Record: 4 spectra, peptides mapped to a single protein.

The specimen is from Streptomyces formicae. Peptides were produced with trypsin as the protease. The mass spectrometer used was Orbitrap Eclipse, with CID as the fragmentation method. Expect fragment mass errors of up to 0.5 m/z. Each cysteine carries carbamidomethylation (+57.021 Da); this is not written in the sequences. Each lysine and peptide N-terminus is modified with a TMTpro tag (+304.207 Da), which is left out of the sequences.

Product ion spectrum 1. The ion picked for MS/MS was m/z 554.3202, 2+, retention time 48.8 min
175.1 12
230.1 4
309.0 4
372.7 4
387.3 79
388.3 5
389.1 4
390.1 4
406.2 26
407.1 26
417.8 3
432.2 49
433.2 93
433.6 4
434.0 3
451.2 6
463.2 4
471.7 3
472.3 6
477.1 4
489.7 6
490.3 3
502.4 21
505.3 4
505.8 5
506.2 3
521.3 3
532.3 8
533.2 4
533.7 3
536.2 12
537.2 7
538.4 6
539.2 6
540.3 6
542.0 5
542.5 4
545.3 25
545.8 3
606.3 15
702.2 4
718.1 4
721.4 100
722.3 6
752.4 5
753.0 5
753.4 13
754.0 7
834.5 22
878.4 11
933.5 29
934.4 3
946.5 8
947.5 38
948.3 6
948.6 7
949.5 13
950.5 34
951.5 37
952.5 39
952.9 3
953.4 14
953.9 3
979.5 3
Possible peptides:
  TAEDLVR (confidence 0.99)
Peak annotations: 175.1 (y1) | 387.3 (y3) | 388.3 (y3+i) | 406.2 (b1) | 502.4 (y4) | 545.3 (prec-18(2+)) | 606.3 (b3) | 721.4 (b4) | 722.3 (b4+i) | 834.5 (b5) | 933.5 (b6) | 934.4 (b6+i)

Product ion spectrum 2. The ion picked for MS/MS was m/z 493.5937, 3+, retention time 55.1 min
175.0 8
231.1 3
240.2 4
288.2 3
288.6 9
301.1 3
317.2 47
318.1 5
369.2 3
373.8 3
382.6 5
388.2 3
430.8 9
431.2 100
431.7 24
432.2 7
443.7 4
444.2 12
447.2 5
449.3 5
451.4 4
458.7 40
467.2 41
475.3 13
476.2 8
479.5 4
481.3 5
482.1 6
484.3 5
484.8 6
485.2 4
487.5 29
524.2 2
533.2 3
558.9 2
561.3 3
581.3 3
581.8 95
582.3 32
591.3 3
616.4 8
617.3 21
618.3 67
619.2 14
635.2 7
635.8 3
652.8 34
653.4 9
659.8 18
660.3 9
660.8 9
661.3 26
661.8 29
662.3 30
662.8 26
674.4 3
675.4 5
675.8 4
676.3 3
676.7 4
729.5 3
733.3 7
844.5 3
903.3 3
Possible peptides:
  RDGLDWDAAR (confidence 0.99)
Peak annotations: 175.0 (y1) | 288.6 (b2(2+)) | 317.2 (y3) | 431.2 (b5(2+)) | 581.8 (b7(2+)) | 616.4 (b3-17) | 617.3 (b8(2+)) | 618.3 (y5) | 619.2 (y5+i) | 652.8 (b9(2+)) | 733.3 (y6) | 903.3 (y8)

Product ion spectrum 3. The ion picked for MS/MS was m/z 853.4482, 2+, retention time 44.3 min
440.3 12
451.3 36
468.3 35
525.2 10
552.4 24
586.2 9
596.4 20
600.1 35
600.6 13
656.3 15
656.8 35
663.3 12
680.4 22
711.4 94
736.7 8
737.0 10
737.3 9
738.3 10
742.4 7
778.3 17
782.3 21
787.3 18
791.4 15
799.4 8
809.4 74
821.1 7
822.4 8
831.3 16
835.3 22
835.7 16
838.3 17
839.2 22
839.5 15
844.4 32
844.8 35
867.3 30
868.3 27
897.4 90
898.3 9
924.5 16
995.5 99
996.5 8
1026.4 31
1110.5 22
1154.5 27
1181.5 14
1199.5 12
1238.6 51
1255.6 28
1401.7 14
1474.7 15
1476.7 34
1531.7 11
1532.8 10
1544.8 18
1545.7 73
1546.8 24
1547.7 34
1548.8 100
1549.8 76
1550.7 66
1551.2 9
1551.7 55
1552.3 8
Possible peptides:
  YGADADEQTK (confidence 0.99)
Peak annotations: 440.3 (a1) | 451.3 (y1) | 468.3 (b1) | 525.2 (b2) | 552.4 (y2) | 596.4 (b3) | 663.3 (y3-17) | 680.4 (y3) | 711.4 (b4) | 782.3 (b5) | 791.4 (y4-18) | 809.4 (y4) | 844.8 (prec-18(2+)) | 897.4 (b6) | 898.3 (b6+i) | 924.5 (y5) | 995.5 (y6) | 996.5 (y6+i) | 1026.4 (b7) | 1110.5 (y7) | 1154.5 (b8) | 1181.5 (y8) | 1238.6 (y9) | 1255.6 (b9)

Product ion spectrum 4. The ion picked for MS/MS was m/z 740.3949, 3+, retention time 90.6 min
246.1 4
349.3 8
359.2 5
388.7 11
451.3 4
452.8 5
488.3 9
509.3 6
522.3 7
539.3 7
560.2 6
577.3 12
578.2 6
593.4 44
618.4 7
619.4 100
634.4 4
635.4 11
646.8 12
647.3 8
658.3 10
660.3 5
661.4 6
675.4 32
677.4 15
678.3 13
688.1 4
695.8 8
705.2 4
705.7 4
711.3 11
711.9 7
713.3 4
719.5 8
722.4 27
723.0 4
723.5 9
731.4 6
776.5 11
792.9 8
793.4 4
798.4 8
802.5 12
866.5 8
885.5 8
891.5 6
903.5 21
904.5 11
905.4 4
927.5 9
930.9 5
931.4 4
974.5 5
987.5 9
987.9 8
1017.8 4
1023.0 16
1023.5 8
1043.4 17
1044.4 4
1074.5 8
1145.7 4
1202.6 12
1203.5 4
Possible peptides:
  SLTAVQLQM(+15.99)EYFELAR (confidence 0.99)
Peak annotations: 246.1 (y2) | 359.2 (y3) | 388.7 (b5(2+)) | 488.3 (y4) | 618.4 (y5-17) | 635.4 (y5) | 646.8 (b9(2+)) | 658.3 (y10(2+)) | 677.4 (b4) | 711.3 (b10(2+)) | 713.3 (y11-18(2+)) | 722.4 (y11(2+)) | 776.5 (b5) | 792.9 (b11(2+)) | 798.4 (y6) | 866.5 (b12(2+)) | 927.5 (y7) | 930.9 (b13(2+)) | 987.5 (b14(2+)) | 1017.8 (b7) | 1023.0 (b15(2+)) | 1074.5 (y8) | 1145.7 (b8) | 1202.6 (y9) | 1203.5 (y9+i)

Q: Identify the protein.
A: Pup ligase PafA-like protein (KY5_1449c, A0A291Q4P5).

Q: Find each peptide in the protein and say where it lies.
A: SLTAVQLQMEYFELAR (307-322), YGADADEQTK (329-338), RDGLDWDAAR (377-386), TAEDLVR (492-498).

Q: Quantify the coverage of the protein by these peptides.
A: 9% coverage, from 43 of 503 residues.